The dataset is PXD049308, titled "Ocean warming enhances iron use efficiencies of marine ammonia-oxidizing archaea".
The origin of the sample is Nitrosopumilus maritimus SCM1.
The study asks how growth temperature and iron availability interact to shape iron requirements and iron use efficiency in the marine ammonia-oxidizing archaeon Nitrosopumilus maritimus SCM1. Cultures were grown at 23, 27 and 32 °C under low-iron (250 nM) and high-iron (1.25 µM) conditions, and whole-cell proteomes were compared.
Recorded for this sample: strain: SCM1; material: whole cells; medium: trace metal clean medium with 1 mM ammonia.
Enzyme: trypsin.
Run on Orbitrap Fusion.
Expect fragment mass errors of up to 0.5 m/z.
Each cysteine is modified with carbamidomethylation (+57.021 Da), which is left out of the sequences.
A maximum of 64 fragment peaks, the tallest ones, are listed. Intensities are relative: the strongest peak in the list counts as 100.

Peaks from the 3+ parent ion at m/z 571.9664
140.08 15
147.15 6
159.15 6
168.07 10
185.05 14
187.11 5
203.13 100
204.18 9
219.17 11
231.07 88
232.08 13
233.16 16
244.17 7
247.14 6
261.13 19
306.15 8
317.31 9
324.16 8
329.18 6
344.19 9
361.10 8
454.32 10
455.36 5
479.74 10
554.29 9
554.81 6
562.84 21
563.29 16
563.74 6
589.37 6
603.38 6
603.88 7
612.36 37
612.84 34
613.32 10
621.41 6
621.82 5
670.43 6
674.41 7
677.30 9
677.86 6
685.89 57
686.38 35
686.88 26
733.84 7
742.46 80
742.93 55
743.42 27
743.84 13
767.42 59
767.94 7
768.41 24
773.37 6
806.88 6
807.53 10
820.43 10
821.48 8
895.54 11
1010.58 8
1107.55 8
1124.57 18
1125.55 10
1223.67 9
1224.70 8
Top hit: TEIFVNDKPSEHGLK (confidence 0.99)
Modified residues: none; Precursor error: +2.3 ppm; Protein: Uncharacterized protein (Nmar_1505, A9A4U7); Residues: 128-142; Residues the ladder does not order: S10-E11, G13-L14
Marked peaks:
147.15: y1
159.15: y3(2+)
203.13: a2
231.07: b2
317.31: y3
344.19: b3
454.32: y4
562.84: y10(2+)
603.38: y11-18(2+)
612.36: y11(2+)
621.82: b11-18(2+)
670.43: y6
685.89: y12(2+)
742.46: y13(2+)
767.42: y7
806.88: y14(2+)
895.54: y8
1010.58: y9
1107.55: y10-17
1124.57: y10
1125.55: y10+i
1223.67: y11
1224.70: y11+i